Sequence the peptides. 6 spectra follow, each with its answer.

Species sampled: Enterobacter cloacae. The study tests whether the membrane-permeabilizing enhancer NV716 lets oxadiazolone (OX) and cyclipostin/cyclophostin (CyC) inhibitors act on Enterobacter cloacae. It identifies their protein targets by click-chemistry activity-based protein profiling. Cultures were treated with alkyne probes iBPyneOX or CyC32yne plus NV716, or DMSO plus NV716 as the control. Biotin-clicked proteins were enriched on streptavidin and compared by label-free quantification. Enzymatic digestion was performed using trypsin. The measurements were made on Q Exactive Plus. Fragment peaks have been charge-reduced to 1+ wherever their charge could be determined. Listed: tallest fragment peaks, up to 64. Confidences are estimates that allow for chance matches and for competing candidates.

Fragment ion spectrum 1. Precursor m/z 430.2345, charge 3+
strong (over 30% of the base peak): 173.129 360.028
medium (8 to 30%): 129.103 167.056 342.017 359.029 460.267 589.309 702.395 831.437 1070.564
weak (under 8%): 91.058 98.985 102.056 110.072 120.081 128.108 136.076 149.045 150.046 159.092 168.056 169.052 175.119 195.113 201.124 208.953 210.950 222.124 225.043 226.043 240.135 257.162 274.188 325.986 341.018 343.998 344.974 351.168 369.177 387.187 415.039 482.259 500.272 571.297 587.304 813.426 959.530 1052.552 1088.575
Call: SIEKELEWVR
Posterior probability: 99%
Intensity explained: 39%
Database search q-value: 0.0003
Precursor neutral mass: 1287.682 Da
Peak annotations:
- imm(E), 102.06
- imm(W), 159.09
- a2, 173.13
- y1, 175.12
- b2, 201.12
- y3-NH3++, 222.12
- y2-NH3, 257.16
- y2, 274.19
- internal-EKE-H2O, 369.18
- internal-EKE, 387.19
- y3, 460.27
- internal-IEKE, 500.27
- y4-H2O, 571.30
- b5, 587.30
- y4, 589.31
- y5, 702.40
- y6-H2O, 813.43
- y6, 831.44
- y7, 959.53
- y8-H2O, 1070.56
- y8, 1088.58

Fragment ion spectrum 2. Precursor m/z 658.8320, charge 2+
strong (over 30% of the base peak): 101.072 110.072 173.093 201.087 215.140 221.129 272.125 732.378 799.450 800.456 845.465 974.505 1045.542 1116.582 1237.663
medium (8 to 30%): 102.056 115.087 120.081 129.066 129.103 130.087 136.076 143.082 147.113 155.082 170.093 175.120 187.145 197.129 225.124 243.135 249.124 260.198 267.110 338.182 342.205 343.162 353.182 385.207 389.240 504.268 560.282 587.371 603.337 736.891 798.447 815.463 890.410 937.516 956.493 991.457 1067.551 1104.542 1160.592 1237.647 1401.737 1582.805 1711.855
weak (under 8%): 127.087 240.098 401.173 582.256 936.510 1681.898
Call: AEAAELEVDELK
Posterior probability: 99%
Intensity explained: 51%
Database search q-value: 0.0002
Precursor neutral mass: 1315.649 Da
Peak annotations:
- imm(E), 102.06
- internal-AA-CO, 115.09
- y1-H2O, 129.10
- y1-NH3, 130.09
- internal-AA, 143.08
- y1, 147.11
- a2, 173.09
- b2, 201.09
- internal-EL-CO, 215.14
- internal-EL-H2O, 225.12
- internal-EL, 243.14
- y2, 260.20
- b3, 272.13
- internal-LEV, 342.21
- b4, 343.16
- internal-AAEL, 385.21
- y3, 389.24
- y4, 504.27
- y5, 603.34
- y6, 732.38
- y7, 845.47
- y8-H2O, 956.49
- y8, 974.51
- y9, 1045.54
- y10, 1116.58

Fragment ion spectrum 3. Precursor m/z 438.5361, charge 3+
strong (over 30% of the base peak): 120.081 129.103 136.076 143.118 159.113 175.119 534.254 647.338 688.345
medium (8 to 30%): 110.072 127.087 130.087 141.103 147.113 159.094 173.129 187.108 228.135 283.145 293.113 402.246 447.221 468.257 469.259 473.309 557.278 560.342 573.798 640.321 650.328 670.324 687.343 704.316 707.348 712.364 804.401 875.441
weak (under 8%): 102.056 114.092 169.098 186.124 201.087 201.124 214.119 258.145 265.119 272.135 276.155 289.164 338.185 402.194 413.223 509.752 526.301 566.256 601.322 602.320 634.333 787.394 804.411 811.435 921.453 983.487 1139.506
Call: FYEAVM(+15.99)SSHAR
Posterior probability: 90%
Intensity explained: 23%
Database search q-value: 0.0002
Precursor neutral mass: 1312.586 Da
Peak annotations:
- imm(E), 102.06
- imm(H), 110.07
- imm(F), 120.08
- imm(Y), 136.08
- y1, 175.12
- a2, 283.15
- y7++, 402.19
- y5, 557.28
- y6, 704.32

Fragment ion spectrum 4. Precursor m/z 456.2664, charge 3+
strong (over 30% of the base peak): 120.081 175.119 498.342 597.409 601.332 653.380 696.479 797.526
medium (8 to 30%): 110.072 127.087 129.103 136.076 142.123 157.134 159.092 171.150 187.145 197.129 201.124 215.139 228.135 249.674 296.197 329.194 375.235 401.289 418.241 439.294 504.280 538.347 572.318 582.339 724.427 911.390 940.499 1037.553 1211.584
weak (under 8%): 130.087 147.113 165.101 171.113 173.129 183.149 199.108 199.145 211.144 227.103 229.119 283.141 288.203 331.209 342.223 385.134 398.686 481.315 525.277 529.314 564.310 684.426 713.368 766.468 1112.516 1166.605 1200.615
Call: KPWAVAIPELSR
Posterior probability: 98%
Intensity explained: 23%
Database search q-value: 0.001
Protein: 2-succinyl-5-enolpyruvyl-6-hydroxy-3-cyclohexene-1-carboxylate synthase (menD, A0AB37VNG9)
Precursor neutral mass: 1365.777 Da
Peak annotations:
- imm(W), 159.09
- y1, 175.12
- y3, 375.24
- y4, 504.28
- b5, 582.34
- y5, 601.33
- b6, 653.38
- b7, 766.47

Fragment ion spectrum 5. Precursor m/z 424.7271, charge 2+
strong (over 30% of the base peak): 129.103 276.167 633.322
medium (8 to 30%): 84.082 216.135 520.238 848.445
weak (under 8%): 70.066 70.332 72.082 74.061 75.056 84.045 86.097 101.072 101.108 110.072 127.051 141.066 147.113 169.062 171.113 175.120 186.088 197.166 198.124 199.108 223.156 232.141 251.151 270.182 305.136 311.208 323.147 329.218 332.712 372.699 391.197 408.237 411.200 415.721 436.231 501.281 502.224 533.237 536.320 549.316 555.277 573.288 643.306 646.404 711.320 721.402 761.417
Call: SKIEDTR
Posterior probability: 99%
Intensity explained: 58%
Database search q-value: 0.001
Precursor neutral mass: 847.440 Da
Peak annotations:
- imm(T), 74.06
- imm(E-H2O), 84.05
- imm(K-NH3), 84.08
- imm(L/I), 86.10
- imm(K), 101.11
- y1, 175.12
- b2-H2O, 198.12
- b2-NH3, 199.11
- b2, 216.14
- y2, 276.17
- b3-H2O, 311.21
- b3, 329.22
- y6-NH3++, 372.70
- y3, 391.20
- precursor-H2O++, 415.72
- y4-H2O, 502.22
- y4, 520.24
- b5-H2O, 555.28
- b5, 573.29
- y5, 633.32
- y6, 761.42
- precursor, 848.45

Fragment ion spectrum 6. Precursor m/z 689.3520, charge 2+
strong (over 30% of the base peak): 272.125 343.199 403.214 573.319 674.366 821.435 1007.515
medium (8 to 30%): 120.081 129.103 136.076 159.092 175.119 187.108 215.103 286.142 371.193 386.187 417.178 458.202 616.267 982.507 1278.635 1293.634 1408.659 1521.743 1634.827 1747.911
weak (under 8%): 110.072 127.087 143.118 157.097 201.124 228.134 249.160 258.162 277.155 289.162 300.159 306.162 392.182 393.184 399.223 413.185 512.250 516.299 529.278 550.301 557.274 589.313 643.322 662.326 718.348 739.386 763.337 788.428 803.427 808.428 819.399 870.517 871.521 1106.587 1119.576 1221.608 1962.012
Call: VGDVWFTGIPMR
Posterior probability: 99%
Intensity explained: 69%
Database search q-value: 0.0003
Precursor neutral mass: 1376.689 Da
Peak annotations:
- imm(F), 120.08
- a2, 129.10
- b2, 157.10
- imm(W), 159.09
- y1, 175.12
- internal-DV-CO, 187.11
- internal-DV, 215.10
- b3, 272.13
- y2, 306.16
- a4, 343.20
- b4, 371.19
- y3-NH3, 386.19
- y3, 403.21
- internal-GDVW, 458.20
- y4, 516.30
- a5, 529.28
- b5, 557.27
- y5, 573.32
- y6, 674.37
- y7-H2O, 803.43
- y7, 821.44
- y8, 1007.52
- y9, 1106.59
- y10, 1221.61
- y11, 1278.64